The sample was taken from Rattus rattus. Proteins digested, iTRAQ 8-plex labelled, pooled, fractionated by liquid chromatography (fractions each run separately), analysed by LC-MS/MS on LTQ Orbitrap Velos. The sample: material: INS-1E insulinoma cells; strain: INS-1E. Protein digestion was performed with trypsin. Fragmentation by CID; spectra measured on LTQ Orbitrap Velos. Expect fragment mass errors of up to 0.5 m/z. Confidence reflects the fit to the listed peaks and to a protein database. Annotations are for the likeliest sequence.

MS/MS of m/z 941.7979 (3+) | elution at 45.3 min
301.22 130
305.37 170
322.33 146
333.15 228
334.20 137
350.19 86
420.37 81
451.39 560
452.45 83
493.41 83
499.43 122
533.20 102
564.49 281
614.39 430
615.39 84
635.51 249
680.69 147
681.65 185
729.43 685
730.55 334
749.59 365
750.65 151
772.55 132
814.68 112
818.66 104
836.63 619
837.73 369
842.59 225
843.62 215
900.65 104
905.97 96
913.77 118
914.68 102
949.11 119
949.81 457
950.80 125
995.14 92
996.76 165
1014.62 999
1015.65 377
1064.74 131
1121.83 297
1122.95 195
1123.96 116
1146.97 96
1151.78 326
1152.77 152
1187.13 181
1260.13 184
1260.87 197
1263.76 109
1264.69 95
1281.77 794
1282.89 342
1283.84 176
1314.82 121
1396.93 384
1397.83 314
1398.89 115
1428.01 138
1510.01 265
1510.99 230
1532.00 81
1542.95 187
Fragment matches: 451.39 is y1 +K(itraq8), 564.49 is y2 +L, 635.51 is y3 +A, 749.59 is y4 +N, 836.63 is y5 +S, 949.81 is y6 +L, 1064.74 is y7 +D, 533.20 is y7++, 1121.83 is y8 +G, 1281.77 is y9 +C(cam), 1396.93 is y10 +D, 1510.01 is y11 +L, 499.43 is b2 +(itraq8)-GH, 614.39 is b3 +D, 729.43 is b4 +D, 842.59 is b5 +L, 1014.62 is b7 +GD, 1151.78 is b8 +H, 1314.82 is b9 +Y, 1542.95 is b11 +LD, 1187.13 is b19++, 818.66 is y5-H2O, 1263.76 is y9-H2O, 452.45 is y1 13C, 615.39 is b3 13C, 730.55 is b4 13C, 750.65 is y4 13C, 837.73 is y5 13C, 950.80 is y6 13C, 1015.65 is b7 13C, 1122.95 is y8 13C, 1152.77 is b8 13C, 1264.69 is y9-H2O 13C, 1282.89 is y9 13C, 1397.83 is y10 13C, 1510.99 is y11 13C
Sequences that fit:
1) (itraq8)-GHDDLGDHYLDC(cam)GDLSNALK(itraq8), 0.99
Modifications: an iTRAQ 8-plex tag on the N-terminus, carbamidomethylation on C12 and an iTRAQ 8-plex tag on K20; Formula: C106[13C]14H187N33[15N]2O41S; Error: -1.3 ppm; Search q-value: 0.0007; From protein: COP9 signalosome complex subunit 1 (Gps1, P97834); Precursor neutral mass: 2822.372 Da; Stretches of unproven order: G1-H2, G6-D7